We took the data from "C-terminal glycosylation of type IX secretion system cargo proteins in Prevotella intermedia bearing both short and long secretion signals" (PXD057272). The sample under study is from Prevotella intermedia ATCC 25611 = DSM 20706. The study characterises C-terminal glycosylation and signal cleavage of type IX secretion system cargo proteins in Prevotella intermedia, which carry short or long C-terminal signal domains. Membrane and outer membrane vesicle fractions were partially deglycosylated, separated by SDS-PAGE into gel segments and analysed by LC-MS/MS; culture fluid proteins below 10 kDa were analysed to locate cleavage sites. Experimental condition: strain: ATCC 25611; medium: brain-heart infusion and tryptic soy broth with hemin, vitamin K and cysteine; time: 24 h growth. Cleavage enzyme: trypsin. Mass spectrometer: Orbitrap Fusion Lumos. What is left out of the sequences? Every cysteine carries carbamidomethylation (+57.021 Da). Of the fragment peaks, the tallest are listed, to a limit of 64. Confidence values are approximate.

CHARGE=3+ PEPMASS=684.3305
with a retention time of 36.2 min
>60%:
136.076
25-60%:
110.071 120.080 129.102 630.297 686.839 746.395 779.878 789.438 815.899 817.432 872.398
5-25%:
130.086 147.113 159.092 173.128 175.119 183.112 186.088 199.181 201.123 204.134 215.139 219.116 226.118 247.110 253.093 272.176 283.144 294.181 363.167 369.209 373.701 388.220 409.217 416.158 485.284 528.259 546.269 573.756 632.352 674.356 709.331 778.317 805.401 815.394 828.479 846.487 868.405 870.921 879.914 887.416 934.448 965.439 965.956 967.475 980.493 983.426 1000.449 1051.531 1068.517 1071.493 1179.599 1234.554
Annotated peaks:
147.11,y(1) +K
294.18,y(2) +F
546.27,y(4) +HD
709.33,y(5) +Y
872.40,y(6) +Y
1000.45,y(7) +Q
1071.49,y(8) +A
1234.55,y(9) +Y
485.28,b(4)
632.35,b(5) +F
746.40,b(6) +N
373.70,b(6)²⁺
817.43,b(7) +A
409.22,b(7)²⁺
980.49,b(8) +Y
1051.53,b(9) +A
1179.60,b(10) +Q
129.10,y(1)-H2O
130.09,y(1)-NH3
528.26,y(4)-H2O
983.43,y(7)-NH3
789.44,a(7)
186.09,int(NA)
215.14,int(LT)
253.09,int(HD)
363.17,int(TFN)
416.16,int(YHD)
110.07,Imm-H
120.08,Imm-F
136.08,Imm-Y
Sequence: RNLTFNAYAQYYHDFK
Probability correct: 0.99
Runners-up: none
Precursor error: -0.0 ppm | Matched intensity: 60% | Backbone bonds with an ion: 11 of 15 | Residues whose order the peaks leave open: R1-T4, H13-D14